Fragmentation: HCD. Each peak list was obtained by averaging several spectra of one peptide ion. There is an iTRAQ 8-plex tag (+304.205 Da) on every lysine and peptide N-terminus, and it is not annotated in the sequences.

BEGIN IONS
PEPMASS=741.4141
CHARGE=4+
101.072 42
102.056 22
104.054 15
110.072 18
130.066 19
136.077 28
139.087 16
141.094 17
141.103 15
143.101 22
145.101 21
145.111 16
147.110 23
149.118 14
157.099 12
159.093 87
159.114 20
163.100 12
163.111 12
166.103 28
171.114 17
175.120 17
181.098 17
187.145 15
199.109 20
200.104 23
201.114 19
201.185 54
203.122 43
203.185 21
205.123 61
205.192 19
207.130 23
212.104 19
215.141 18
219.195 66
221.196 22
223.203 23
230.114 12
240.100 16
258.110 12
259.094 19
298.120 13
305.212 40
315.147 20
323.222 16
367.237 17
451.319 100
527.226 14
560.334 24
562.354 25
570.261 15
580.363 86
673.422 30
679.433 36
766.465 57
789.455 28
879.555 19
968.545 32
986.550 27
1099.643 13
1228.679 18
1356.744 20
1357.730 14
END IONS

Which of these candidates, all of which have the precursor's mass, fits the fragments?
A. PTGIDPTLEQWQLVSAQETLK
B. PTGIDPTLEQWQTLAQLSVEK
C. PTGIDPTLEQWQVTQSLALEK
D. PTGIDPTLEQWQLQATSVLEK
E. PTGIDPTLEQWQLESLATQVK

Answer: B
Matched ions (b and y): 7 for A, 11 for B, 8 for C, 9 for D and 7 for E.

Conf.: 0.99
Fragment matches: [(451.32, "y1"), (159.09, "immonium W"), (580.36, "y2"), (766.47, "y4"), (101.07, "immonium Q"), (305.21, "cleaved tag"), (679.43, "y3"), (968.55, "b7-H2O"), (673.42, "b4"), (986.55, "b7"), (562.35, "y2-H2O"), (560.33, "b3"), (102.06, "immonium E"), (1356.74, "b10"), (879.56, "y5"), (1228.68, "b9"), (1357.73, "b10 iso1"), (1099.64, "b8")]